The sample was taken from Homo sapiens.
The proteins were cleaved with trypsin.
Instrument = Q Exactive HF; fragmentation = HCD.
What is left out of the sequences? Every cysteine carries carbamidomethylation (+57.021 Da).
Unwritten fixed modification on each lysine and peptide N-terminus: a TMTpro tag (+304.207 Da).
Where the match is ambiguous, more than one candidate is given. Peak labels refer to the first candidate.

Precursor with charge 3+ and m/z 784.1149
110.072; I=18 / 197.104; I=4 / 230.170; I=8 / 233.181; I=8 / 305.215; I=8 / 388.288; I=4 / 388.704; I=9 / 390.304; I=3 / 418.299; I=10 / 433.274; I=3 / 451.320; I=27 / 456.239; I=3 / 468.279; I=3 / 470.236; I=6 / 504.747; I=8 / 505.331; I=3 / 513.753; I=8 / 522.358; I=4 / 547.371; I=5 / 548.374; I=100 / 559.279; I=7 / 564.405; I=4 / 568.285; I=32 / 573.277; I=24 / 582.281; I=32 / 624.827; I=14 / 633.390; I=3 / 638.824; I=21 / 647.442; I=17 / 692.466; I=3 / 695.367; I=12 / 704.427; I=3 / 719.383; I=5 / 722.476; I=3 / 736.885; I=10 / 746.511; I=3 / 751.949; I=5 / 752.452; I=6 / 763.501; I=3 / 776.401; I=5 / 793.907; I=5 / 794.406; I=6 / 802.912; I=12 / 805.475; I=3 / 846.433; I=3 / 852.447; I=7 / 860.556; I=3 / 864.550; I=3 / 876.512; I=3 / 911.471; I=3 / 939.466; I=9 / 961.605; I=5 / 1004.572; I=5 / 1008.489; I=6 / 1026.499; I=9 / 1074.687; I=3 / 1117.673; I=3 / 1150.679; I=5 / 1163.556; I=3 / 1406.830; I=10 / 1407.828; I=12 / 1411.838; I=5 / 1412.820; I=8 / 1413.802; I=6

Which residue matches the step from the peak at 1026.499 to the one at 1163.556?
The residue matching the gap of 137.057 is histidine (H), residue mass 137.059.

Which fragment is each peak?
110.072 is imm(H); 305.215 is tag ion; 388.704 is b5(2+); 451.320 is y1; 468.279 is b1; 470.236 is b6(2+); 504.747 is b7-H2O(2+); 513.753 is b7(2+); 548.374 is y2; 573.277 is b8-H2O(2+); 582.281 is b8(2+); 638.824 is b9(2+); 647.442 is y3; 695.367 is b10(2+); 719.383 is b4; 736.885 is b11-H2O(2+); 746.511 is y4; 776.401 is b5; 793.907 is b12-H2O(2+); 794.406 is b12-NH3(2+); 802.912 is b12(2+); 852.447 is b13(2+); 860.556 is y5; 911.471 is a6; 939.466 is b6; 961.605 is y6; 1008.489 is b7-H2O; 1026.499 is b7; 1074.687 is y7; 1163.556 is b8

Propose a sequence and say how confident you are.
1. YGGHGYSHILTNVVPK	very strong
Likely interfering peptide: ISQATAQIK (2+), giving 505.331 is b2; 564.405 is y2; 633.390 is b3; 692.466 is y3; 704.427 is b4; 763.501 is y4; 805.475 is b5; 864.550 is y5; 876.512 is b6; 1004.572 is b7; 1150.679 is y8